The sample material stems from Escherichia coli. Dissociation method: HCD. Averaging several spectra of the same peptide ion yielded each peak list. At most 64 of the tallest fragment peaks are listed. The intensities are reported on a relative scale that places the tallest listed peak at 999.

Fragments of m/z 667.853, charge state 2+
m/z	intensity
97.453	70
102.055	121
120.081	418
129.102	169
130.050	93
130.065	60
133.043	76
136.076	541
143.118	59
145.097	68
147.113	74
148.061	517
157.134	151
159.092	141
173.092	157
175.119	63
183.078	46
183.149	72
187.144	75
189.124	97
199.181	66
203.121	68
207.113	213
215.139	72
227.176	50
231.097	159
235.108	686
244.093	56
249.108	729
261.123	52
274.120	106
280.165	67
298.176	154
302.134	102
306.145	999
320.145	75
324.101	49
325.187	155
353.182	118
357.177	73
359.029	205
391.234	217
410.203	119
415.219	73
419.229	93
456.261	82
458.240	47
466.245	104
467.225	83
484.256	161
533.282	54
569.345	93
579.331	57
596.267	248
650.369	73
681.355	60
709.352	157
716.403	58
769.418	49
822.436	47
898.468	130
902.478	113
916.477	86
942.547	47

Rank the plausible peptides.
YAAIPLSWLATE [0.99]

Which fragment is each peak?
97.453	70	n/a
102.055	121	imm E
120.081	418	n/a
129.102	169	n/a
130.050	93	y_1-H2O
130.065	60	n/a
133.043	76	n/a
136.076	541	imm Y
143.118	59	n/a
145.097	68	int AT-CO
147.113	74	n/a
148.061	517	y_1
157.134	151	n/a
159.092	141	imm W
173.092	157	int AT
175.119	63	n/a
183.078	46	n/a
183.149	72	n/a
187.144	75	n/a
189.124	97	n/a
199.181	66	n/a
203.121	68	n/a
207.113	213	a_2
215.139	72	n/a
227.176	50	n/a
231.097	159	y_2-H2O
235.108	686	b_2
244.093	56	n/a
249.108	729	y_2
261.123	52	n/a
274.120	106	int SW
280.165	67	int PLS-H2O
298.176	154	int PLS
302.134	102	y_3-H2O
306.145	999	b_3
320.145	75	y_3
324.101	49	n/a
325.187	155	n/a
353.182	118	n/a
357.177	73	n/a
359.029	205	n/a
391.234	217	a_4
410.203	119	n/a
415.219	73	y_4-H2O
419.229	93	b_4
456.261	82	n/a
458.240	47	int SWLA
466.245	104	n/a
467.225	83	n/a
484.256	161	int PLSW
533.282	54	n/a
569.345	93	n/a
579.331	57	n/a
596.267	248	n/a
650.369	73	n/a
681.355	60	n/a
709.352	157	n/a
716.403	58	b_7
769.418	49	n/a
822.436	47	n/a
898.468	130	y_8-H2O
902.478	113	b_8
916.477	86	y_8
942.547	47	n/a

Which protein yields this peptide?
Uncharacterized protein YgeY (ygeY, P65807), residues 392 to 403.